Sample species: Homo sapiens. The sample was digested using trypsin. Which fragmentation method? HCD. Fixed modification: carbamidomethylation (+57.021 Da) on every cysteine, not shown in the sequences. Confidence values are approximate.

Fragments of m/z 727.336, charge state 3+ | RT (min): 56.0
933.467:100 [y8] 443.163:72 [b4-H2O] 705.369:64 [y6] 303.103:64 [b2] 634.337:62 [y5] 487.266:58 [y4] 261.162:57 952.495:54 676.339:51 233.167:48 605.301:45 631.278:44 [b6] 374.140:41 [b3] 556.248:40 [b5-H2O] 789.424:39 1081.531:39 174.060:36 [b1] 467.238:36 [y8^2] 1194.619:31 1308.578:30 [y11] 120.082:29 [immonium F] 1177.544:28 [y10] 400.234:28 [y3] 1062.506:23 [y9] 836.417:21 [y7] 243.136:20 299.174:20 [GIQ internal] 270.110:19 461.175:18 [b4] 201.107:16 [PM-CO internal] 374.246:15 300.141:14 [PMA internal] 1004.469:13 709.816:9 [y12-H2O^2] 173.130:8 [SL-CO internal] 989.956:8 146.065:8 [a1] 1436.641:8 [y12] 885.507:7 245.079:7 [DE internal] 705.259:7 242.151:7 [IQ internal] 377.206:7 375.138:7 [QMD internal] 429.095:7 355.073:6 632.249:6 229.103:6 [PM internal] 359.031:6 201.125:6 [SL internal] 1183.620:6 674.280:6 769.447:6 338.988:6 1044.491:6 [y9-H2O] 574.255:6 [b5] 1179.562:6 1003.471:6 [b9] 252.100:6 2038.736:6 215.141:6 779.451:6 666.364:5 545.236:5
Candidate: (ac)-MEASLGIQMDEPMAFSPQR
Confidence: 99%
Close rivals: n/a
Cleavages seen: 16 of 18; Neutral mass: 2178.986 Da; Residues the ladder does not order: P17-R19